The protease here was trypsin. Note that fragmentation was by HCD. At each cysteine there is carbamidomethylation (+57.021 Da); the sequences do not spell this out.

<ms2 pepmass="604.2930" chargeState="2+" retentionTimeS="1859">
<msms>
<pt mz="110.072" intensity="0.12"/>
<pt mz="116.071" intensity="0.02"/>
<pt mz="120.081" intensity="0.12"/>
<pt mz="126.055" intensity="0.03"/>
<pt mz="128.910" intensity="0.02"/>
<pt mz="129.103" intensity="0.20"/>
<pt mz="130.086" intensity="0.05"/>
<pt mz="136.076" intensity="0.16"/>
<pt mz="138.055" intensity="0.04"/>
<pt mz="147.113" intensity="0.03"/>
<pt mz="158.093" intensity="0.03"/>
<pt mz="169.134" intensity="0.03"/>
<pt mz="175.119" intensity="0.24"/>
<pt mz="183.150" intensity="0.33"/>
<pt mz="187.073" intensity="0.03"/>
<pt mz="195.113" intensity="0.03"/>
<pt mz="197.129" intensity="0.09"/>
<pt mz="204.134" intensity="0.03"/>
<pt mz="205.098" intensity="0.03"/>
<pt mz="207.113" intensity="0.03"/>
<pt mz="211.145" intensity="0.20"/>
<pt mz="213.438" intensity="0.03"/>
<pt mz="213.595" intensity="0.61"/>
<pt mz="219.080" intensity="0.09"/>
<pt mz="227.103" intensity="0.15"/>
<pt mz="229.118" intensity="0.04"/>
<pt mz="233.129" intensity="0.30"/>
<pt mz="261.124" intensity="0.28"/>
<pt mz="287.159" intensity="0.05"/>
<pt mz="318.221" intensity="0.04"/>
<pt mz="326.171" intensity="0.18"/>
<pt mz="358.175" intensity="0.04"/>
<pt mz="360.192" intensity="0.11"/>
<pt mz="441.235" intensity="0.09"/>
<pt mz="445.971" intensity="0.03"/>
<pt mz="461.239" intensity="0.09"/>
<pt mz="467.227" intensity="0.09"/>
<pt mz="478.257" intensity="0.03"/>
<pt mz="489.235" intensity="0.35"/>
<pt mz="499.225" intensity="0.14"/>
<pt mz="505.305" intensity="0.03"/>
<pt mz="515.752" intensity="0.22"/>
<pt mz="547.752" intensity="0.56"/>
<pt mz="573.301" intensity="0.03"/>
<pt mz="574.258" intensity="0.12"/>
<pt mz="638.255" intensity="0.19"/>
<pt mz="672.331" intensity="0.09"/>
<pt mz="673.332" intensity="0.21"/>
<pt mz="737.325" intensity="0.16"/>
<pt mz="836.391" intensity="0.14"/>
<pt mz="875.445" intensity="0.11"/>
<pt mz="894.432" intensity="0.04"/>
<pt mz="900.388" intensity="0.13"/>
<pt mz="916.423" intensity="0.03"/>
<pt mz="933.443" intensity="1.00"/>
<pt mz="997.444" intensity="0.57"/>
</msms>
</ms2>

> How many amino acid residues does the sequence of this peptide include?
10 residues.

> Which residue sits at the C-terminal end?
R = arginine.

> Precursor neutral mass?
In daltons, 1206.571, from (m/z − 1.00728) × 2.

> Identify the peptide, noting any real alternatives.
LPPYVSNM(ox)DR
Conf.: 99%

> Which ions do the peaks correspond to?
175.119	y1+
638.255	y5+
737.325	y6+
900.388	y7+
997.444	y8+
499.225	y8++
547.752	y9++
211.145	b2+
158.093	y1-NH3+
574.258	y5-CH4SO+
673.332	y6-CH4SO+
836.391	y7-CH4SO+
933.443	y8-CH4SO+
467.227	y8-CH4SO++
515.752	y9-CH4SO++
183.150	a2+
358.175	internal-PPY
360.192	internal-PYV
136.076	imm Y

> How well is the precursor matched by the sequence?
The m/z calculates to 604.2924, so the error is +0.9 ppm.